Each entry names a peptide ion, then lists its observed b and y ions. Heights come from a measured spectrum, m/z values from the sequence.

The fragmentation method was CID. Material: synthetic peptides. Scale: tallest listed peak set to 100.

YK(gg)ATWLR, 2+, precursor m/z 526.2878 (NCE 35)
(888.5050,3) "y6",
(877.4567,36) "b6",
(764.3726,4) "b5",
(646.3671,100) "y5",
(578.2933,3) "b4",
(575.3300,19) "y4",
(477.2456,11) "b3",
(474.2823,23) "y3",
(444.7561,13) "y6++",
(406.2085,20) "b2",
(323.6872,3) "y5++",
(288.2030,7) "y2",
(175.1190,21) "y1"

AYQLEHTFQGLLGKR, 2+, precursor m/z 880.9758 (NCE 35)
(1586.8325,20) "b14",
(1526.8438,2) "y13",
(1458.7375,3) "b13",
(1401.7162,15) "b12",
(1398.7852,13) "y12",
(1288.6321,13) "b11",
(1285.7012,36) "y11",
(1175.5480,5) "b10",
(1156.6586,100) "y10",
(1118.5265,18) "b9",
(1019.5997,69) "y9",
(990.4680,7) "b8",
(918.5519,49) "y8",
(845.4572,16) "y14++",
(843.3995,26) "b7",
(771.4835,24) "y7",
(763.9255,13) "y13++",
(742.3519,29) "b6",
(699.8962,14) "y12++",
(644.8196,16) "b11++",
(643.4250,46) "y6",
(605.2930,11) "b5",
(588.2776,4) "b10++",
(586.4035,5) "y5",
(578.8329,16) "y10++",
(495.7376,1) "b8++",
(476.2504,9) "b4",
(473.3195,12) "y4",
(363.1663,17) "b3",
(360.2354,14) "y3",
(303.2139,2) "y2"

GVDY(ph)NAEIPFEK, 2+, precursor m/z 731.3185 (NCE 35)
(1315.5242,5) "b11",
(1305.5399,2) "y10",
(1190.5129,3) "y9",
(1186.4817,2) "b10",
(1039.4132,1) "b9",
(947.4833,5) "y8",
(942.3605,59) "b8",
(833.4404,6) "y7",
(829.2764,9) "b7",
(762.4033,9) "y6",
(702.8078,14) "y11++",
(700.2338,8) "b6",
(653.2736,8) "y10++",
(633.3607,15) "y5",
(629.1967,4) "b5",
(520.2766,100) "y4",
(515.1537,3) "b4",
(423.2238,1) "y3",
(276.1554,1) "y2"

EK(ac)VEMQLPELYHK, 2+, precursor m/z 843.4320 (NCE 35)
(1539.7512,4) "b12",
(1402.6923,7) "b11",
(1386.7086,20) "y11",
(1287.6401,28) "y10",
(1239.6289,7) "b10",
(1158.5975,22) "y9",
(1126.5449,3) "b9",
(1027.5571,17) "y8",
(997.5023,1) "b8",
(900.4495,30) "b7",
(899.4985,34) "y7",
(787.3655,28) "b6",
(786.4145,100) "y6",
(778.9107,9) "y12++",
(770.3792,7) "b12++",
(693.8579,8) "y11++",
(689.3617,2) "y5",
(659.3069,4) "b5",
(644.3237,3) "y10++",
(579.8024,2) "y9++",
(560.3191,7) "y4",
(528.2664,4) "b4",
(499.2548,1) "b8++",
(447.2350,8) "y3",
(399.2238,6) "b3",
(300.1554,4) "b2",
(284.1717,4) "y2"

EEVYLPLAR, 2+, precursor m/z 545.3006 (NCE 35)
(831.5087,7) "y7",
(732.4403,20) "y6",
(731.3610,2) "b6",
(634.3083,5) "b5",
(569.3770,27) "y5",
(521.2242,4) "b4",
(480.7793,4) "y8++",
(456.2929,100) "y4",
(416.2580,5) "y7++",
(359.2401,2) "y3",
(358.1609,3) "b3",
(259.0925,3) "b2",
(246.1561,1) "y2"